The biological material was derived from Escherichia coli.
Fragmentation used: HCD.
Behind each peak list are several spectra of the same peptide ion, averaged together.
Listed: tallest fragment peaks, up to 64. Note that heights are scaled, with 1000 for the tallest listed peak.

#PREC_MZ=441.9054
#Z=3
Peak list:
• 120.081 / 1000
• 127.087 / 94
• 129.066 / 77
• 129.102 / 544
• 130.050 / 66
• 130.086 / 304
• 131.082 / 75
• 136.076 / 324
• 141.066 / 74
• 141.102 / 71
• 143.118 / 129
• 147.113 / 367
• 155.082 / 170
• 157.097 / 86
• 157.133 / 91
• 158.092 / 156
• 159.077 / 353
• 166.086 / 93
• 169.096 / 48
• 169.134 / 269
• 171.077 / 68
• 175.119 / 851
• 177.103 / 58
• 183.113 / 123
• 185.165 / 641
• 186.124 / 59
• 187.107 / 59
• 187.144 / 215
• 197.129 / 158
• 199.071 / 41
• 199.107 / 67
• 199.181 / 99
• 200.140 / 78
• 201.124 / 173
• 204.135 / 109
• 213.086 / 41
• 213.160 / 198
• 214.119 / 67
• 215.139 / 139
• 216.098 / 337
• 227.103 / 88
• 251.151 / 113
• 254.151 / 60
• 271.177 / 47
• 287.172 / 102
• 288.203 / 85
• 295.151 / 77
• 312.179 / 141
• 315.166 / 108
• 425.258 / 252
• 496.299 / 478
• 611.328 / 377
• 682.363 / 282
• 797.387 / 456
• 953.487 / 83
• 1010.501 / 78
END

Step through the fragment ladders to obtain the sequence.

Precursor m/z 441.9054 at 3+ works out to 1322.694 Da neutral mass.

The y series is read from the C-terminus and starts from water plus a proton (19.018):
y1 175.119: +156.101 = R
y2 312.179: +137.060 = H
y3 425.258: +113.079 = L/I
y4 496.299: +71.041 = A
y5 611.328: +115.029 = tentatively D
y6 682.363: +71.035 = A
y7 797.387: +115.024 = D
y(n) 953.487: +156.100 = perhaps R, or G + V (order unknown)
y(n) 1010.501: +57.014 = G
Gap from the last y ion to MH+: 313.20 = a stretch that the mass alone does not identify

Putting the steps together: [313.20]G[156.100]DA[115.029]ALHR. This is not a full sequence. L = Leu or Ile.

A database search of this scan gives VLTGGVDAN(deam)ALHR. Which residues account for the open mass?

Gap 313.20 -> VLT (313.200)
Gap 156.100 -> GV (156.090)
Gap 115.029 -> N(deam) (115.027)
The peptide's calculated mass is 1322.694 Da.

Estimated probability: 0.99
Peak assignments:
175.119: y1 +R
312.179: y2 +H
425.258: y3 +L
496.299: y4 +A
611.328: y5 +N(deam)
682.363: y6 +A
797.387: y7 +D
953.487: y9 +GV
1010.501: y10 +G
213.160: b2 +VL
158.092: y1-NH3
295.151: y2-NH3
185.165: a2
214.119: internal GGV
216.098: internal TGG
315.166: internal TGGV